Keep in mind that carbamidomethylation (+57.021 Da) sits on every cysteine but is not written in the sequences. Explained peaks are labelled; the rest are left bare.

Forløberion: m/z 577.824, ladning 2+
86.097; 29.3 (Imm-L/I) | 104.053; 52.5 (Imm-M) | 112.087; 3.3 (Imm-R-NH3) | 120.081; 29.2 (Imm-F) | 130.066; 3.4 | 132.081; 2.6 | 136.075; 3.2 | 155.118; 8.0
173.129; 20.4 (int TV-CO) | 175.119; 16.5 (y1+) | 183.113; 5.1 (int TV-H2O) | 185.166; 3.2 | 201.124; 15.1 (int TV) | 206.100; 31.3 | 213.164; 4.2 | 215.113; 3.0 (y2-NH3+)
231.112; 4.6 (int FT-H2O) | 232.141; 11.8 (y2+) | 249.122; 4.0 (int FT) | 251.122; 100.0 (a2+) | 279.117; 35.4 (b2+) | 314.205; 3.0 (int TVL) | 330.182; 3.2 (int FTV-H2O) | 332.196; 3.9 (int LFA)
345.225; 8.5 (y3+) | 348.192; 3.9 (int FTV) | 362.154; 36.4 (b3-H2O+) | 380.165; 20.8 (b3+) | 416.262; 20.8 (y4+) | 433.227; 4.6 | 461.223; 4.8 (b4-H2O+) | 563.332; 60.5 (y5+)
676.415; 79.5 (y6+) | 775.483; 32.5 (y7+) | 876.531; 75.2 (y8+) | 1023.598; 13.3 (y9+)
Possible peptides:
#1 MFTVLFAIGR (prob. 99%)
Mods: none
Calculated monoisotopic mass: 1153.6318 Da
Matched intensity: 92%
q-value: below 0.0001
Observed mass: 1153.633 Da
Stretches of unproven order: none

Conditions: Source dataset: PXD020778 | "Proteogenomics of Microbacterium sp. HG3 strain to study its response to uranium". Material from Microbacterium sp. was analysed. Cleavage enzyme: trypsin. The instrument used was Q Exactive HF.